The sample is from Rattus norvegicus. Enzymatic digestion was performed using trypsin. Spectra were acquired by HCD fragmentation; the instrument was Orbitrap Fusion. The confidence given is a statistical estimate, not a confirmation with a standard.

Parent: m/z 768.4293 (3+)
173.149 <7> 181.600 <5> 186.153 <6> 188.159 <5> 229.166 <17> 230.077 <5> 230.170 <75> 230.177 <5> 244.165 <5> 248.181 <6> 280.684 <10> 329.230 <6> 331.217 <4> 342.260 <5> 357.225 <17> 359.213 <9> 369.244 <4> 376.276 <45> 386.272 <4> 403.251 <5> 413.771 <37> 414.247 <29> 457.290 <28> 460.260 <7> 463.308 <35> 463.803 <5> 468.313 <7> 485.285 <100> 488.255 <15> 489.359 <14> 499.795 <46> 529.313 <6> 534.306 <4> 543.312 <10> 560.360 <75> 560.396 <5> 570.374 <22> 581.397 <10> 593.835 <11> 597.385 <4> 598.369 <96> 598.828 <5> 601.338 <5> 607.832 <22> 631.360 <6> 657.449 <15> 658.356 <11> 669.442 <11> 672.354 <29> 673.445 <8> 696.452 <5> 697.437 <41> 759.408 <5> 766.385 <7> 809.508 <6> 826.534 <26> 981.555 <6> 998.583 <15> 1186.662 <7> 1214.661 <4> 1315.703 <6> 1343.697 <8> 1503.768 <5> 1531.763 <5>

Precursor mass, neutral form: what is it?
Using (m/z − 1.00728) × 3, the mass is 2302.266 Da.

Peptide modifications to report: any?
Yes: a TMT 6/10/11-plex tag on the N-terminus and a TMT 6/10/11-plex tag on K17.

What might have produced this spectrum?
[+229.1629]-RVILDGDSEEMGVIPSK[+229.1629] (confidence 99%)

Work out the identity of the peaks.
y1 (376.276), y2 (463.308), y3 (560.360), y3++ (280.684), y4 (673.445), b1 (386.272), b5 (826.534), b5++ (413.771), b7 (998.583), b7++ (499.795), b8++ (543.312), b9 (1214.661), b9++ (607.832), b10 (1343.697), b10++ (672.354), b12 (1531.763), b12++ (766.385), b2-NH3 (468.313), b3-NH3 (581.397), b5-NH3 (809.508), b7-NH3 (981.555), b8-H2O++ (534.306), b9-H2O++ (598.828), a9 (1186.662), a10 (1315.703), a12 (1503.768), tag ion (230.170)

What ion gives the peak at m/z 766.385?
m/z 766.385 is assigned as b12++, that is, the first 12 residues (RVILDGDSEEMG), charge 2+.

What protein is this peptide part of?
Disks large homolog 2 (Dlg2, Q63622), residues 583 to 599.

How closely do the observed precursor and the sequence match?
The expected m/z is 768.4276, making the error +2.3 ppm.

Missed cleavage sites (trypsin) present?
1, on the C-terminal side of R1.